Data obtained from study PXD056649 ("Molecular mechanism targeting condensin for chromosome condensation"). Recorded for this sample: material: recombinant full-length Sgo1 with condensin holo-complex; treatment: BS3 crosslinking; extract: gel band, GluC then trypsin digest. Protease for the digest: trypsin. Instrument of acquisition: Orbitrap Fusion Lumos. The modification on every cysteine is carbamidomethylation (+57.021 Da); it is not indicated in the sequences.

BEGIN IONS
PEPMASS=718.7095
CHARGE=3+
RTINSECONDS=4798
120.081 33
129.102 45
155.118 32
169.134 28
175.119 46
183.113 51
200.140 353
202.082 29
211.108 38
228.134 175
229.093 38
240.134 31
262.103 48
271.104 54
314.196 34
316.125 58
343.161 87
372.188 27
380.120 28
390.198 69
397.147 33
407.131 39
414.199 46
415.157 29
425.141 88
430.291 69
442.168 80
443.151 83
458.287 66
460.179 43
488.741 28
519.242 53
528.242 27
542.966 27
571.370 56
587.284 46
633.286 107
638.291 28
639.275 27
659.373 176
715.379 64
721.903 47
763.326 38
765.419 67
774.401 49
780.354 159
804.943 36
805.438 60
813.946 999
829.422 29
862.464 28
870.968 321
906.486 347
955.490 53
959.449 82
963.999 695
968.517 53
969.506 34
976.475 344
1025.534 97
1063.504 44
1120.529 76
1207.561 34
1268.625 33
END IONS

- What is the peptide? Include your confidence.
  NLDANPSSQIIARN[Deamidated]EEILR - 98%

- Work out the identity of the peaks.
  175.119: y1
200.140: a2
211.108: b2-NH3
228.134: b2
343.161: b3
414.199: b4
528.242: b5
659.373: y5
721.903: y12^2+
765.419: y13^2+
774.401: y6
804.943: y14-H2O^2+
805.438: y14-NH3^2+
813.946: y14^2+
870.968: y15^2+
906.486: y16^2+
955.490: y17-NH3^2+
963.999: y17^2+

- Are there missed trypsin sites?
  1, on the C-terminal side of R13.